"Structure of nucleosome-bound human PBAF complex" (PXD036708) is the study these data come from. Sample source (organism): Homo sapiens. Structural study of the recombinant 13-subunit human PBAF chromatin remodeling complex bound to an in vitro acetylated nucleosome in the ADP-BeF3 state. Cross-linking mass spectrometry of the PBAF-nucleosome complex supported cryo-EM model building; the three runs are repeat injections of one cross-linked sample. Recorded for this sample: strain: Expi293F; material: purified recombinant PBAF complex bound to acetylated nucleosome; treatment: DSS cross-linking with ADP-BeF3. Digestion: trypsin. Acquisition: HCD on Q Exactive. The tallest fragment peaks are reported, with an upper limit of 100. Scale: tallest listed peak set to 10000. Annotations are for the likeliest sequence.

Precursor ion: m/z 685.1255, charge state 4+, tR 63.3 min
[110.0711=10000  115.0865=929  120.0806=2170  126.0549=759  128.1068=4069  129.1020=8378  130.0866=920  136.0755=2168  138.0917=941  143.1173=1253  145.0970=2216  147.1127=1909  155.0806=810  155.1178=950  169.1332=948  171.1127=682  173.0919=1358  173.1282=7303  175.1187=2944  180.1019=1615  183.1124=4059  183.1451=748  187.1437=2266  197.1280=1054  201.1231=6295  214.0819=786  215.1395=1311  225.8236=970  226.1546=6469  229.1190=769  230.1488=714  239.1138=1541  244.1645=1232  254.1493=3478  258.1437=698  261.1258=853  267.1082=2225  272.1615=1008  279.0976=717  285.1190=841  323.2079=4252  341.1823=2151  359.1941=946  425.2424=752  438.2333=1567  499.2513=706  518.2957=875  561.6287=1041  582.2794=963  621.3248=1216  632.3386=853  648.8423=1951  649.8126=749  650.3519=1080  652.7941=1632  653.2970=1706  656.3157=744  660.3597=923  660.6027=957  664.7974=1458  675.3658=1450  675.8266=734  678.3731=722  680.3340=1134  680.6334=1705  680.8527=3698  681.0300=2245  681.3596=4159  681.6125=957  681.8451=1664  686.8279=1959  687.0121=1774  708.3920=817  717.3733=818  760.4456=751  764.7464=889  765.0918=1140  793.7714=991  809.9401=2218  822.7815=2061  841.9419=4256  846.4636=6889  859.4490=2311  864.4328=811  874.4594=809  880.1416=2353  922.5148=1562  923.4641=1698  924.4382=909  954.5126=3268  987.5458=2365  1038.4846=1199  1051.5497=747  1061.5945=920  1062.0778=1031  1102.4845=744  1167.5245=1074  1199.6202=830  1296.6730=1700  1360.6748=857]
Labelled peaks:
136.08 → immonium Y
173.13 → a2
175.12 → y1
183.11 → b2-H2O
201.12 → b2
244.16 → a3
254.15 → b3-H2O
258.14 → SGI internal
272.16 → b3
323.21 → PKP internal
341.18 → b4-H2O
359.19 → b4
438.23 → KPPD internal
561.63 → y14+++
582.28 → y4
632.34 → PPKPPD internal
648.84 → y11-CH4SO++
660.36 → y24++++
680.63 → prec-H2O++++
680.85 → y11++
681.36 → y11++ 13C
717.37 → b8
764.75 → y20+++
793.77 → y21+++
809.94 → y14-CH4SO++
822.78 → y22+++
841.94 → y14++
846.46 → y23+++
859.45 → y7-CH4SO
880.14 → y24+++
922.51 → y16-CH4SO++
923.46 → y7
954.51 → y16++
987.55 → y8-CH4SO
1051.55 → y8
1061.59 → y18++
1199.62 → y10-CH4SO
1296.67 → y11-CH4SO
1360.67 → y11
Candidates, best first:
  VTASSGITIPKPPKPPDKPLMPYM[Oxidation]R (likely)
  VTASSGITIPKPPKPPDKPLM[Oxidation]PYMR (unlikely)
The fragments leave the site open.
Protein match: SWI/SNF-related matrix-associated actin-dependent regulator of chromatin subfamily E member 1 (SMARCE1, Q969G3) | Location: 51-75 | Protein's organism: Homo sapiens | Observed mass: 2736.473 Da